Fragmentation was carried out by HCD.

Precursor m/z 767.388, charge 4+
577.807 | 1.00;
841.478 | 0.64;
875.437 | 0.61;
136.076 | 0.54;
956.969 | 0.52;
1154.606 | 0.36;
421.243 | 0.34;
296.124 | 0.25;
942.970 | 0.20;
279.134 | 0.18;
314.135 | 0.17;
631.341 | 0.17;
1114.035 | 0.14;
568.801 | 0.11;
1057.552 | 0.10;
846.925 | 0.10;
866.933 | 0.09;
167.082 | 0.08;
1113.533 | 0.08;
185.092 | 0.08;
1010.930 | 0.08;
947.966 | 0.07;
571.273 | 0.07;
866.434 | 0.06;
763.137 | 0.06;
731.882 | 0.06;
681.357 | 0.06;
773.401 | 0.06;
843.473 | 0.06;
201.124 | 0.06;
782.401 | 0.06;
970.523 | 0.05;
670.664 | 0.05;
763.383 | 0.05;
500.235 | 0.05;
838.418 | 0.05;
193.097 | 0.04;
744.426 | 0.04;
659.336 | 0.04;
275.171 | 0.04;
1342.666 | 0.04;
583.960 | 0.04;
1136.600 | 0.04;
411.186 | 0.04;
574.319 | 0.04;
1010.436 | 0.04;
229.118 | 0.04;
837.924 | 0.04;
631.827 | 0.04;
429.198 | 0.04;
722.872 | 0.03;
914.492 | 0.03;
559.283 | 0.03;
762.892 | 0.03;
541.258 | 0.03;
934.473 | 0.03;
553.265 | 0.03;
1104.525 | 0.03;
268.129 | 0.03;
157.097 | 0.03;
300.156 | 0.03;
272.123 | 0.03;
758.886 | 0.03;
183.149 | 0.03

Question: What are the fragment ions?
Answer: 275.171 is y2+, 574.319 is y5+, 631.341 is y6+, 744.426 is y7+, 841.478 is y8+, 421.243 is y8++, 970.523 is y9+, 1057.552 is y10+, 1154.606 is y11+, 577.807 is y11++, 659.336 is y12++, 229.118 is b2+, 300.156 is b3+, 429.198 is b4+, 500.235 is b5+, 571.273 is b6+, 631.827 is b12++, 681.357 is b13++, 731.882 is b14++, 782.401 is b15++, 846.925 is b16++, 875.437 is b17++, 583.960 is b17+++, 956.969 is b18++, 670.664 is b19+++, 1113.533 is b21++, 1136.600 is y11-H2O+, 568.801 is y11-H2O++, 411.186 is b4-H2O+, 553.265 is b6-H2O+, 722.872 is b14-H2O++, 773.401 is b15-H2O++, 837.924 is b16-H2O++, 838.418 is b16-NH3++, 866.434 is b17-H2O++, 947.966 is b18-H2O++, 1104.525 is b21-H2O++, 201.124 is a2+, 762.892 is precursor-H2O++++, 763.137 is precursor-NH3++++, 157.097 is int(PS-CO), 167.082 is int(PS-H2O), 185.092 is int(PS), 272.123 is int(AEA), 296.124 is int(PSE-H2O), 314.135 is int(PSE), 136.076 is Imm-Y, 763.383 is precursor-NH3++++ M+1, 866.933 is b17-H2O++ M+1, 1114.035 is b21++ M+1

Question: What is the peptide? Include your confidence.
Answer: EVAEAAKPHLSEVTTEGYPSEPLGGLEQK
Confidence: 0.99

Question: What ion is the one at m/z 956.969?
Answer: At m/z 956.969 the ion is b18++, which denotes the first 18 residues (EVAEAAKPHLSEVTTEGY), charge 2+.

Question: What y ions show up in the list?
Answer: y2, y5, y6, y7, y8, y9, y10, y11 and y12.

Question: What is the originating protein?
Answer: Protein FAM234B (FAM234B, A2RU67), residues 65 to 93.

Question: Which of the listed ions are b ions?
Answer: b2, b3, b4, b5, b6, b12, b13, b14, b15, b16, b17, b18, b19 and b21.